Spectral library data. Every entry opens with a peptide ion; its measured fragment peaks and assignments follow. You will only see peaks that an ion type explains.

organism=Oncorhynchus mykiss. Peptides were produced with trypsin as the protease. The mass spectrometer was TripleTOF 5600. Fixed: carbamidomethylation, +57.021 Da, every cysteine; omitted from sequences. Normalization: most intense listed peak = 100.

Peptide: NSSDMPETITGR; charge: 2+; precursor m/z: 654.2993
202.083 (14)[b2]  271.111 (4)[b3-18]  404.149 (6)[b4]  547.325 (7)[y5]  676.374 (4)[y6]
773.415 (100)[y7]  904.466 (9)[y8]  1019.497 (21)[y9]  1106.521 (21)[y10]  1193.556 (6)[y11]
Conf.: high, 99%

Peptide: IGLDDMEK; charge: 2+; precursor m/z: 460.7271
286.141 (2)[GLD internal]  407.188 (3)[y3]  522.221 (4)[y4]  637.244 (12)[y5]  750.335 (16)[y6]
807.352 (100)[y7]
Conf.: fairly high, 90%